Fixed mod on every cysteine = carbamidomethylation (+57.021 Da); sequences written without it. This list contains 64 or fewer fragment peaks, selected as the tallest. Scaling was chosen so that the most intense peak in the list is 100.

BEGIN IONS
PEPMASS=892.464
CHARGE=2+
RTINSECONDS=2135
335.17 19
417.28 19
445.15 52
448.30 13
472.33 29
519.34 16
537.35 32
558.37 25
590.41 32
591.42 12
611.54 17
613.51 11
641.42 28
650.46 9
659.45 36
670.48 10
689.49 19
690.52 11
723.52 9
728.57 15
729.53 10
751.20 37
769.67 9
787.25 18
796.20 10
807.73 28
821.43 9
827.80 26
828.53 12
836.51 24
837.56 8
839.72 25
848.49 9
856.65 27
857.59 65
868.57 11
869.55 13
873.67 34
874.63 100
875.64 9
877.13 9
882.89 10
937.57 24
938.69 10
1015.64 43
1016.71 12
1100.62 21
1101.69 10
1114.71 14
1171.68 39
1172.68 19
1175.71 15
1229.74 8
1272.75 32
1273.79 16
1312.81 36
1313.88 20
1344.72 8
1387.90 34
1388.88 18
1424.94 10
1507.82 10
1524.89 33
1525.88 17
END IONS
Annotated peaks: 472.33 (y_4), 613.51 (b_6), 670.48 (b_7), 723.52 (y_6), 751.20 (y_13^2), 769.67 (b_8), 807.73 (y_14^2), 868.57 (y_7-H2O), 869.55 (y_7-NH3), 1015.64 (y_8), 1016.71 (y_8 iso1), 1114.71 (y_9), 1171.68 (y_10), 1172.68 (y_10 iso1), 1175.71 (b_11), 1272.75 (y_11), 1273.79 (y_11 iso1), 1312.81 (b_12), 1313.88 (b_12 iso1), 1387.90 (y_12), 1388.88 (y_12 iso1), 1507.82 (b_14-NH3), 1524.89 (b_14), 1525.88 (b_14 iso1)
Ranked matches:
* VAIIDTGVEYNHPDLK	near certain
PTMs: none | Theoretical neutral mass: 1782.9152 Da | Intensity explained: 38% | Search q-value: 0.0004 | Taxon: Bacillus subtilis | Measured neutral mass: 1782.913 Da | Order not fixed by the main ion series: V1-A2, E9-Y10, P13-D14, L15-K16

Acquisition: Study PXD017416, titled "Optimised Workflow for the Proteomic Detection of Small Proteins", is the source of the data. The biological source of the sample is Bacillus subtilis subsp. subtilis str. 168. Experimental condition: strain: 168 trp+; material: cells (intracellular proteins); extract: Lys-C digest; method: LTQ Orbitrap Elite, CID. Fragmentation method: CID. Fragment masses are of low resolution, good to about 0.5 m/z.